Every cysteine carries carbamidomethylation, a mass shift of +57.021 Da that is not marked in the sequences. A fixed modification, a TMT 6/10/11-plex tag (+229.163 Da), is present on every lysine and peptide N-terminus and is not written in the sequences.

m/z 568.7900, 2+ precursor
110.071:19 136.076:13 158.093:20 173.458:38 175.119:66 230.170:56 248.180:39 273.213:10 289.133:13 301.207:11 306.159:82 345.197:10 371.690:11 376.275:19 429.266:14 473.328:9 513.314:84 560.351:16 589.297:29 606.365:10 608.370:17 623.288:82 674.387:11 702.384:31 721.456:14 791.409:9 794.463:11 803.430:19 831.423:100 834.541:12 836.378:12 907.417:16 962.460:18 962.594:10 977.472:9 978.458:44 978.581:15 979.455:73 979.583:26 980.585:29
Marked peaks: 831.423 b5, 306.159 y2, 175.119 y1, 230.170 tag ion, 702.384 b4, 589.297 b3, 158.093 y1-NH3, 803.430 a5, 962.460 b6, 429.266 b2, 289.133 y2-NH3, 836.378 y6, 301.207 b1, 674.387 a4, 273.213 a1
Possible peptides:
#1 AQCLEMR (near certain, 99%)
Formula: C43[13C]4H82N13[15N]O14S2
Share of listed intensity explained: 44%
Backbone bonds with an ion: 6 of 6
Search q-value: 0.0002
Protein match: Tetratricopeptide repeat protein 21B (TTC21B, Q7Z4L5)
Protein positions: 185-191

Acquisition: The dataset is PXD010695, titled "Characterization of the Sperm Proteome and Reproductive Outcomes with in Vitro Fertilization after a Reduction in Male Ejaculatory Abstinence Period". The sample was sourced from Homo sapiens. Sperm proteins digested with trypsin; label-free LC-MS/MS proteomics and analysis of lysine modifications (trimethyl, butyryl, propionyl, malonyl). The sample: material: sperm from semen; clinical group: normal. Digest: trypsin. MS instrument: Orbitrap Fusion | fragmentation: HCD.